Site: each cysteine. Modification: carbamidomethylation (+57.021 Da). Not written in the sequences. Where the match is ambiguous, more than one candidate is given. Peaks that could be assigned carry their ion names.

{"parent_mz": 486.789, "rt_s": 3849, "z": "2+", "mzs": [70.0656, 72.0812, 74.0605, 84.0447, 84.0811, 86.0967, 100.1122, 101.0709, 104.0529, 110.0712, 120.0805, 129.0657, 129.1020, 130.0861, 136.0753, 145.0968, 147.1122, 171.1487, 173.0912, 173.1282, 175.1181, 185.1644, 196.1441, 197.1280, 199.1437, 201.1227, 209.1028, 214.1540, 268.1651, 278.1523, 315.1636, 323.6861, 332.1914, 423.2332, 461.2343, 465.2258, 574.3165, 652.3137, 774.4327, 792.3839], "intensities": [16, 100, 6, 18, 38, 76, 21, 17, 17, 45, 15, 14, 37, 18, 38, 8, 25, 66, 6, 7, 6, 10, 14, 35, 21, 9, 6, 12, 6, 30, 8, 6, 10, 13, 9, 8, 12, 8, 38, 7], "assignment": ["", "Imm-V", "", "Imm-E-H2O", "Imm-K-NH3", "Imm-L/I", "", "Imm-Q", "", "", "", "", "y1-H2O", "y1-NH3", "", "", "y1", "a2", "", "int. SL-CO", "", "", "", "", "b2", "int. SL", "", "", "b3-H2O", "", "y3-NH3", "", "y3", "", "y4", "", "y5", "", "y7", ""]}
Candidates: {"VVSLLEQGK": 0.99}
PTMs: none
Matched intensity: 60%
Bonds covered: 5 of 8
Neutral mass: 971.563 Da
Residues whose order the peaks leave open: S3-L4, Q7-G8

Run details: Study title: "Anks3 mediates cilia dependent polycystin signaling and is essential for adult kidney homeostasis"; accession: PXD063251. Species sampled: Mus musculus. Experimental condition: strain: Pkd1 flox/flox; Pax8rtTA; TetOCre; material: primary kidney cell culture; extract: anti-Anks3 immunoprecipitate, 75 kDa gel band. Enzyme used for proteolysis: trypsin. Mass spectrometer used: Q Exactive Plus.